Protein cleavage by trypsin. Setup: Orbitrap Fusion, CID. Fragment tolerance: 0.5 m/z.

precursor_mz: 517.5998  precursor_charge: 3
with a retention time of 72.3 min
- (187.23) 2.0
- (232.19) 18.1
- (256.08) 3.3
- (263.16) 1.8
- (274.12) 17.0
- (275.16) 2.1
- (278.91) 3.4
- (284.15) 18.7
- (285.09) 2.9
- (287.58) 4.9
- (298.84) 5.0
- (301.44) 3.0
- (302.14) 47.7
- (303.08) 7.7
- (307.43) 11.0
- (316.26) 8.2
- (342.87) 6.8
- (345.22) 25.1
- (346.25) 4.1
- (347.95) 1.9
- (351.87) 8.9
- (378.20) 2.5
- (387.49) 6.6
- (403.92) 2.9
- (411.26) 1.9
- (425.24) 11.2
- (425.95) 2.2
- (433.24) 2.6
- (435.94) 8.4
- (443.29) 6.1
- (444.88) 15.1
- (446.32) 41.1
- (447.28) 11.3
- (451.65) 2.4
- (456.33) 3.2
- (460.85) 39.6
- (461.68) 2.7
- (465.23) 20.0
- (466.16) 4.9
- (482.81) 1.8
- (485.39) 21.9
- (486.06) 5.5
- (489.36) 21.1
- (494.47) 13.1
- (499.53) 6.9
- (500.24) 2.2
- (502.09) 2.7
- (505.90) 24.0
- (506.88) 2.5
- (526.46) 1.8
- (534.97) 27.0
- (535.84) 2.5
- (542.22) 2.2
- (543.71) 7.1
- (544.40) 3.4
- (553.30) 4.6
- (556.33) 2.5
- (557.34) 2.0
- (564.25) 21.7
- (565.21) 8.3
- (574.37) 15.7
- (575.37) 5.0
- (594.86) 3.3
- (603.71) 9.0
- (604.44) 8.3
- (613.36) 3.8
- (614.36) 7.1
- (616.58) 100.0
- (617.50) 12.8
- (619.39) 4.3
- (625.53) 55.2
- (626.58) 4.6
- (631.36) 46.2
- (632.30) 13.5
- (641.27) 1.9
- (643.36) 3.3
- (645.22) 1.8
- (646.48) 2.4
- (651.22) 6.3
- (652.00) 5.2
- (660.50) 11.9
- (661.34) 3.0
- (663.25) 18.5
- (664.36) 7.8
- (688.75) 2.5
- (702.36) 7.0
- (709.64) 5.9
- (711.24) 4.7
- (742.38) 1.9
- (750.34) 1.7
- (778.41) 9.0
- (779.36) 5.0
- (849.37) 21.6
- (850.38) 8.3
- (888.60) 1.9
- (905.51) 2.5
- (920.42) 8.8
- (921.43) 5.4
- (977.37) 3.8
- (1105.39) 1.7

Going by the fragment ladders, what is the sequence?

The neutral mass calculated from the precursor m/z 517.5998 and charge 3+ is 1549.778 Da.

y-ion ladder, read starting at the C-terminus, from H2O plus a proton (19.018):
y2 232.19: +213.17 = a gap that could be G + R, or N + V
y3 345.22: +113.03 = L/I
y4 446.32: +101.10 = T
y5 574.37: +128.05 = K/Q
y6 631.36: +56.99 = G
y7 702.36: +71.00 = A
From the last y ion up to MH+: 848.42 = unidentified residues

b series read N-terminus first; origin at a proton (1.007):
b2 302.14: +301.13 = a gap that could be D + W
b3 465.23: +163.09 = Y
b4 564.25: +99.02 = V
b5 663.25: +99.00 = V
b6 778.41: +115.16 = D
b7 849.37: +70.96 = A
b8 920.42: +71.05 = A
b9 977.37: +56.95 = G

Sequence with mass gaps: [gap 301.13]YVVDAAG(K/Q)TL[gap 213.17]. Mass does not tell L from I, so L stands for either.

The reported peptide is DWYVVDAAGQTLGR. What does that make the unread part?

The gap of 301.13 is DW, calculated 301.106.
The gap of 213.17 is GR, calculated 213.123.
Total: 1549.753 Da calculated, 1549.778 Da from the precursor.

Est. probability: 0.99
Assigned peaks: y2 = 232.19 | a2 = 274.12 | b2-H2O = 284.15 | b2 = 302.14 | y6^2 = 316.26 | y3 = 345.22 | y7^2 = 351.87 | b7^2 = 425.24 | y9-H2O^2 = 435.94 | y9^2 = 444.88 | y4 = 446.32 | y4 13C = 447.28 | b8^2 = 460.85 | b3 = 465.23 | b3 13C = 466.16 | y10-H2O^2 = 485.39 | b9^2 = 489.36 | y10^2 = 494.47 | y11-H2O^2 = 534.97 | b10^2 = 553.30 | y5-H2O = 556.33 | b4 = 564.25 | b4 13C = 565.21 | y5 = 574.37 | y5 13C = 575.37 | b11^2 = 603.71 | y6-H2O = 613.36 | y6-NH3 = 614.36 | y12-H2O^2 = 616.58 | y12^2 = 625.53 | y6 = 631.36 | y6 13C = 632.30 | b12^2 = 660.50 | b5 = 663.25 | b5 13C = 664.36 | y7 = 702.36 | b6 = 778.41 | b6 13C = 779.36 | b7 = 849.37 | b7 13C = 850.38 | b8 = 920.42 | b8 13C = 921.43 | b9 = 977.37